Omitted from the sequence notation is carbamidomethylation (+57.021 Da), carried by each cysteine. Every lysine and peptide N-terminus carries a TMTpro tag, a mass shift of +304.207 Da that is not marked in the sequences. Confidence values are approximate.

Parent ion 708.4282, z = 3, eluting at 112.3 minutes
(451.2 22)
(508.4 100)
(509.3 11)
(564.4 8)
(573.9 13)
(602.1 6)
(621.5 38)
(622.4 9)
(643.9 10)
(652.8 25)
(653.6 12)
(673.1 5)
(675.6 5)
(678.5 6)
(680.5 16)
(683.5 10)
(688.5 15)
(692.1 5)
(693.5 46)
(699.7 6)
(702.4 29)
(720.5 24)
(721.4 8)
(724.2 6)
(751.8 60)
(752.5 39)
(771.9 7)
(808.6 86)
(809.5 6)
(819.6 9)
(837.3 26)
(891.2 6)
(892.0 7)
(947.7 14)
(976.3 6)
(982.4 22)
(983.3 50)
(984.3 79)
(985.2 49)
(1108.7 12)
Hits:
- YKDMGTVVLGK (99%)
Modified residues: only the fixed ones
Calculated mass: 2122.2642 Da
Intensity explained: 55%
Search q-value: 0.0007
Observed mass: 2122.263 Da
Order taken from the database: Y1-D3, G5-T6
Ions assigned: 451.2 = y1; 508.4 = y2; 509.3 = y2 M+1; 573.9 = b4^2; 621.5 = y3; 622.4 = y3 M+1; 643.9 = b6-18^2; 652.8 = b6^2; 693.5 = b7-18^2; 720.5 = y4; 721.4 = y4 M+1; 751.8 = b8^2; 808.6 = b9^2; 819.6 = y5; 837.3 = b10^2; 1108.7 = y8

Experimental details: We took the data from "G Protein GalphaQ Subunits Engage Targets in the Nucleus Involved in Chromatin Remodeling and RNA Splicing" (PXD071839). The sample originates from Homo sapiens. The sample: strain: HEK293A; material: cells; extract: streptavidin pulldown of biotinylated proteins; multiplexed conditions: Galphaq(Q209L)-TurboID, Galphaq(wild type)-TurboID, TurboID-CaaX control. Protease: trypsin. The peptide ions were fragmented by CID; the mass spectrometer was Orbitrap Fusion. The fragment scans are low resolution (about ±0.5 m/z).